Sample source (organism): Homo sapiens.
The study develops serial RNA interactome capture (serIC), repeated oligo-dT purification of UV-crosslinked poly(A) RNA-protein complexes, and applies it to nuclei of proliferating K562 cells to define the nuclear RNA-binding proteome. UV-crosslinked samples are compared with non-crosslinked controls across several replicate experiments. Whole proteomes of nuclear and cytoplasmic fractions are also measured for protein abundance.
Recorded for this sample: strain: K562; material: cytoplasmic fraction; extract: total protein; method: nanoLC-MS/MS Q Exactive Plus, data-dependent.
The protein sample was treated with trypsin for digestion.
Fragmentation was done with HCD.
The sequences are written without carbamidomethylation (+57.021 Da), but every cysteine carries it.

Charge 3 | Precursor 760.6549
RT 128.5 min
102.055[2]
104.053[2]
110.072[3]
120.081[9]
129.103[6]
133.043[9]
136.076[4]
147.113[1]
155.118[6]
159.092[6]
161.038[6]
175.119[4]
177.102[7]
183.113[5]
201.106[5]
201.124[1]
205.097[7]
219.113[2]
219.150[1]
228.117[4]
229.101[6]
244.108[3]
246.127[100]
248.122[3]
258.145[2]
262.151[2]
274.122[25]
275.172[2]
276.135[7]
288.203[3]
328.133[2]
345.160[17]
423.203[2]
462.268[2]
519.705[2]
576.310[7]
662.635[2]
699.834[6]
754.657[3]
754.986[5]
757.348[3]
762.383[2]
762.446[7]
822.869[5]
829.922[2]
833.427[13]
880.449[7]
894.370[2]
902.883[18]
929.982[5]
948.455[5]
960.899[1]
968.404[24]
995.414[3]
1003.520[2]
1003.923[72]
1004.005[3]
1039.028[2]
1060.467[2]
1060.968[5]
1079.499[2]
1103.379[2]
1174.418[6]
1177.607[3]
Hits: {"CIAMCMDRYMDAWNTVSR": "99%"}
PTMs: only the fixed ones | Molecular formula: C93H146N28O29S5 | Theoretical neutral mass: 2278.9414 Da | Mass error: +0.6 ppm | Matched intensity: 73% | Backbone bonds with an ion: 15 of 17 | Protein match: Mitochondrial import inner membrane translocase subunit Tim13 (TIMM13, Q9Y5L4) | Residues: 65-82 | Taxon: Homo sapiens
Peak identities:
* 175.119 = y1
* 262.151 = y2
* 462.268 = y4
* 576.310 = y5
* 833.427 = y7
* 948.455 = y8
* 1079.499 = y9
* 699.834 = y11^2+
* 757.348 = y12^2+
* 822.869 = y13^2+
* 902.883 = y14^2+
* 968.404 = y15^2+
* 1003.923 = y16^2+
* 1060.467 = y17^2+
* 274.122 = b2
* 345.160 = b3
* 519.705 = b8^2+
* 894.370 = y14-NH3^2+
* 995.414 = y16-NH3^2+
* 133.043 = a1
* 246.127 = a2
* 754.657 = p-H2O^3+
* 754.986 = p-NH3^3+
* 183.113 = internal TV-H2O
* 201.124 = internal TV
* 104.053 = M immonium
* 136.076 = Y immonium
* 159.092 = W immonium
* 1060.968 = y17^2+ 13C